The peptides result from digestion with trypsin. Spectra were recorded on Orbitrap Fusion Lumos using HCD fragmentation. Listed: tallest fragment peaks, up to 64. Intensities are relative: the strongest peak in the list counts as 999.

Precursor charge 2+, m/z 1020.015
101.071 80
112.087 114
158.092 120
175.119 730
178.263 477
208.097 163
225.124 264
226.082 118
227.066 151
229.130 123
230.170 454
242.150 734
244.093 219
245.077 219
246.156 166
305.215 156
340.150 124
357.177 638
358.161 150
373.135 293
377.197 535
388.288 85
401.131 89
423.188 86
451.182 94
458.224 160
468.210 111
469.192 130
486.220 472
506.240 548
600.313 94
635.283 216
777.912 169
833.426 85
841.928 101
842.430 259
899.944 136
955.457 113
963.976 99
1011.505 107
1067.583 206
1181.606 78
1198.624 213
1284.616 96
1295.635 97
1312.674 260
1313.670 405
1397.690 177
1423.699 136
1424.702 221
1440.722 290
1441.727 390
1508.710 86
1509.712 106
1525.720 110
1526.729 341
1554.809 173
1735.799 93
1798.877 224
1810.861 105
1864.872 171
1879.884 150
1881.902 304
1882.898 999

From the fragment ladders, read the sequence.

With a charge of 2+, the precursor at m/z 1020.015 amounts to 2038.015 Da as a neutral molecule.

From a start of water plus a proton (19.018), the y ions read from the C-terminal end:
y1 175.119: +156.101 = R
y2 246.156: +71.037 = A
y3 377.197: +131.041 = M
y4 506.240: +129.043 = E
y5 635.283: +129.043 = E
y6 1067.583: +432.300 = K(+304.21)
y7 1198.624: +131.041 = M
y8 1312.674: +114.050 = N
y9 1440.722: +128.048 = Q
MH+ - last y ion: 598.30 = a gap, not read here

In the b series, reading runs from the N-terminus and begins at a proton (1.007):
b2 242.150: +241.143 = perhaps L/I + Q (order unknown)
b3 357.177: +115.027 = D
b4 486.220: +129.043 = E

b 486.220 plus y 1440.722 differs from the neutral mass plus two protons by 113.09 = L/I

These steps get as far as (241.143 Da)DELQNMK[+304.2071]EEMAR, leaving the gaps open. L is written for L/I.

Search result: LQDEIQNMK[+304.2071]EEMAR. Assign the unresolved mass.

241.143 Da is LQ, whose residues add up to 241.143.
Whole peptide: calculated 2038.015 Da, measured 2038.015.

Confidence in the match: firm, 99%
Fragment assignments: y1 (175.12) | y2 (246.16) | y3 (377.20) | y4 (506.24) | y5 (635.28) | y6 (1067.58) | y7 (1198.62) | y8 (1312.67) | y9 (1440.72) | y11 2+ (841.93) | b2 (242.15) | b3 (357.18) | b4 (486.22) | y1-NH3 (158.09) | y2-NH3 (229.13) | y7-NH3 (1181.61) | y8-NH3 (1295.64) | y9-NH3 (1423.70) | b2-NH3 (225.12) | b3-NH3 (340.15) | b4-H2O (468.21) | b4-NH3 (469.19) | a4 (458.22) | parent-NH3 2+ (1011.51) | internal-DE-H2O (227.07) | internal-QD (244.09) | internal-DE (245.08) | internal-DEI (358.16) | internal-QDE (373.14) | Imm-Q (101.07) | Imm-R-NH3 (112.09) | whole tag (305.22) | y8 13C (1313.67) | y9-NH3 13C (1424.70) | y9 13C (1441.73)